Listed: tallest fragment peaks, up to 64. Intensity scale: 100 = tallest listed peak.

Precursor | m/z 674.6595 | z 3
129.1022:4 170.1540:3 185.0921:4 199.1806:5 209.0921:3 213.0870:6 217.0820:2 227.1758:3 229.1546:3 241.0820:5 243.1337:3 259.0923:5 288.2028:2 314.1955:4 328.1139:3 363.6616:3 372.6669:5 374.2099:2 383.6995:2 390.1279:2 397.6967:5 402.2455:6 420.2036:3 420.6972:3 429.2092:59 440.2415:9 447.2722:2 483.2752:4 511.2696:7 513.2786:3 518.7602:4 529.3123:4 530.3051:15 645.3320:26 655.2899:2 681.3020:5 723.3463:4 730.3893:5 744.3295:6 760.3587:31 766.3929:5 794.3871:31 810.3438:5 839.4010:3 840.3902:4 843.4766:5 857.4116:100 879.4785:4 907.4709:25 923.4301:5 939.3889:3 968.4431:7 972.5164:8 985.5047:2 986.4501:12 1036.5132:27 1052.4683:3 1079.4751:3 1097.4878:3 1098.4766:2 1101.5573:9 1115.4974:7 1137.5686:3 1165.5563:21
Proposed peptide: LLM[Oxidation]HPDALEEPDDQNRI (prob. 99%)
Modifications: oxidation on M3; Molecular formula: C85H136N24O31S; Monoisotopic mass: 2020.9524 Da; Precursor error: +2.1 ppm; Share of listed intensity explained: 87%; Bonds covered: 13 of 16; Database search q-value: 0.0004; Order not shown by the fragments: P5-D6, R16-I17
Peaks accounted for: 288.2028 = y2 +RI; 402.2455 = y3 +N; 530.3051 = y4 +Q; 645.3320 = y5 +D; 760.3587 = y6 +D; 857.4116 = y7 +P; 429.2092 = y7++; 986.4501 = y8 +E; 1115.4974 = y9 +E; 227.1758 = b2 +LL; 374.2099 = b3 +M[Oxidation]; 511.2696 = b4 +H; 723.3463 = b6 +PD; 794.3871 = b7 +A; 397.6967 = b7++; 907.4709 = b8 +L; 1036.5132 = b9 +E; 518.7602 = b9++; 1165.5563 = b10 +E; 513.2786 = y4-NH3; 839.4010 = y7-H2O; 840.3902 = y7-NH3; 420.2036 = y7-H2O++; 420.6972 = y7-NH3++; 968.4431 = y8-H2O; 1097.4878 = y9-H2O; 1098.4766 = y9-NH3; 447.2722 = b4-CH4SO; 730.3893 = b7-CH4SO; 843.4766 = b8-CH4SO; 972.5164 = b9-CH4SO; 1101.5573 = b10-CH4SO; 199.1806 = a2; 483.2752 = a4; 766.3929 = a7; 879.4785 = a8; 1137.5686 = a10; 185.0921 = PD-CO internal; 213.0870 = PD internal; 241.0820 = EE-H2O internal; 243.1337 = LE internal; 259.0923 = EE internal; 328.1139 = PDD internal; 655.2899 = PDALEE internal

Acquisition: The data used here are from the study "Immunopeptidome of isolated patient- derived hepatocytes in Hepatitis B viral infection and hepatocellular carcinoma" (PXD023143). Sample source (organism): Homo sapiens. Experimental condition: extract: HLA-I bound peptides (immunoprecipitation). No protease was used to prepare these peptides. Instrument and fragmentation method: Orbitrap Fusion Lumos, HCD.